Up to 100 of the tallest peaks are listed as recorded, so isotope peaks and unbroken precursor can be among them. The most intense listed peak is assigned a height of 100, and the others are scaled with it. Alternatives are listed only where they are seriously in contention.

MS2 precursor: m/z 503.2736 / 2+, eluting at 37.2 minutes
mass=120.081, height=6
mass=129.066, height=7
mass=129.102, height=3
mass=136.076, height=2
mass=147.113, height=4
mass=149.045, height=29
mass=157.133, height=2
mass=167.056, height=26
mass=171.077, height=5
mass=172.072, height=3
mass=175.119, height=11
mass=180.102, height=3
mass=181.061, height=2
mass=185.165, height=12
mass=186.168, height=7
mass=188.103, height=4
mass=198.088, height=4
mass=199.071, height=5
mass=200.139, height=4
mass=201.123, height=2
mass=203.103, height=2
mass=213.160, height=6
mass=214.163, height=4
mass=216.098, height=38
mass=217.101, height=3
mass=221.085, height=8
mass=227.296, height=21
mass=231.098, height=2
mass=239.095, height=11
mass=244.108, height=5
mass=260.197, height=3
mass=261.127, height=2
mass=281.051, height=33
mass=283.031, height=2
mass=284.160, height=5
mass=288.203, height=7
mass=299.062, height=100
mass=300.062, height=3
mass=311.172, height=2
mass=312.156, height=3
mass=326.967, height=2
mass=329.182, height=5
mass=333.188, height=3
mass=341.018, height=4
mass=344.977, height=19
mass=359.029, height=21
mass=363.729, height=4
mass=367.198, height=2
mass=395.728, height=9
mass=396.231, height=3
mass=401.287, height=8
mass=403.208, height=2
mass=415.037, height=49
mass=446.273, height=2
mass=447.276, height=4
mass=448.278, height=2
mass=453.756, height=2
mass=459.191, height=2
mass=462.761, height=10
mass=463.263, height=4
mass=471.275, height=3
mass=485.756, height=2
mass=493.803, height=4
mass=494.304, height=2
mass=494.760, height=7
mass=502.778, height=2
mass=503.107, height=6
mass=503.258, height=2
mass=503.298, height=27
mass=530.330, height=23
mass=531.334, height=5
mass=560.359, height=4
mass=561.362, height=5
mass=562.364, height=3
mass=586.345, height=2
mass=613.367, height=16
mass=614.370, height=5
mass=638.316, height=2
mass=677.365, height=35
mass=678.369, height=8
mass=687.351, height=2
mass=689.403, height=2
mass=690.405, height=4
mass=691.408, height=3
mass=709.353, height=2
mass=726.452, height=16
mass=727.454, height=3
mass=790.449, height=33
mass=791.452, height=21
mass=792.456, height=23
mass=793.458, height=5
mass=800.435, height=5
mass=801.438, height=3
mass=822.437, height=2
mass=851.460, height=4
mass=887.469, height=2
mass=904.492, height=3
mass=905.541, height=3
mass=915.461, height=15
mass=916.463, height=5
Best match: TNIM(ox)EILR
Estimated confidence: 0.99
Molecular formula: C42H76N12O14S
Source protein: Fibrinogen alpha chain (FGA, P02671)
Observed mass: 1004.533 Da
Cleavage: one end was not made by the enzyme
Residues whose order the peaks leave open: none
Fragment ions: {"175.119": "y1", "188.103": "a2", "198.088": "b2-H2O", "199.071": "b2-NH3", "216.098": "b2", "217.101": "b2 iso1", "288.203": "y2", "311.172": "b3-H2O", "312.156": "b3-NH3", "329.182": "b3", "363.729": "y6-CH4SO++", "395.728": "y6++", "396.231": "y6++ iso1", "401.287": "y3", "459.191": "b4-NH3", "471.275": "prec-CH4SO++", "494.760": "prec-NH3++", "530.330": "y4", "531.334": "y4 iso1", "613.367": "y5-CH4SO", "614.370": "y5-CH4SO iso1", "677.365": "y5", "678.369": "y5 iso1", "726.452": "y6-CH4SO", "727.454": "y6-CH4SO iso1", "790.449": "y6", "791.452": "y6 iso1", "887.469": "y7-NH3", "904.492": "y7"}

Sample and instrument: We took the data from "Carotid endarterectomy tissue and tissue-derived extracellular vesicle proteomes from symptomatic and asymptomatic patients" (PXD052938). Derived from Homo sapiens. Protease used: trypsin. Peptides were fragmented with HCD and the spectra were recorded on Orbitrap Exploris 480.